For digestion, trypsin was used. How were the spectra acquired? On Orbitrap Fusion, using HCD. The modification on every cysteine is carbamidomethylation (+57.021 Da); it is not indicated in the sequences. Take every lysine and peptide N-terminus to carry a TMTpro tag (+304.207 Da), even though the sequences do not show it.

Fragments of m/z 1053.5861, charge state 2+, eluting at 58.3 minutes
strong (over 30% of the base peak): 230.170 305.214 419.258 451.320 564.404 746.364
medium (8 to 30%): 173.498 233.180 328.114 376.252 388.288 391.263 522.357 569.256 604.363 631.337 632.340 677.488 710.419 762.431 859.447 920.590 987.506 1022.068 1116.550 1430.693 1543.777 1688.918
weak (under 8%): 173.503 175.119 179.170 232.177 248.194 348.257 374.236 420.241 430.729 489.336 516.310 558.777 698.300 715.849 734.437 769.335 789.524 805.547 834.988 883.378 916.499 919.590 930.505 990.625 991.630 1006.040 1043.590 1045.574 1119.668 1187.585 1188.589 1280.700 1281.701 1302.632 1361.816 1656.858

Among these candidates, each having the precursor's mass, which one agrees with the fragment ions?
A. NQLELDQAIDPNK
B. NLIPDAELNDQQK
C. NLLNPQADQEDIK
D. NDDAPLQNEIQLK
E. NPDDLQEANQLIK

(E)
Totals of matched b and y ions: 2 for A, 2 for B, 3 for C, 4 for D and 15 for E.

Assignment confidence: confident
Fragment assignments: y1 (451.320) | b1 (419.258) | b4 (746.364) | y2 (564.404) | whole tag (305.214) | y3 (677.488) | b5 (859.447) | a1 (391.263) | b7 (1116.550) | b6 (987.506) | int. PDD (328.114) | b3 (631.337) | y5 M+1 (920.590) | int. PDDLQ (569.256) | y5 (919.590) | b8 M+1 (1188.589) | y6 M+1 (991.630) | b8 (1187.585) | y7 (1119.668) | y4 (805.547) | y6 (990.625) | int. PDDLQE (698.300) | b2 (516.310)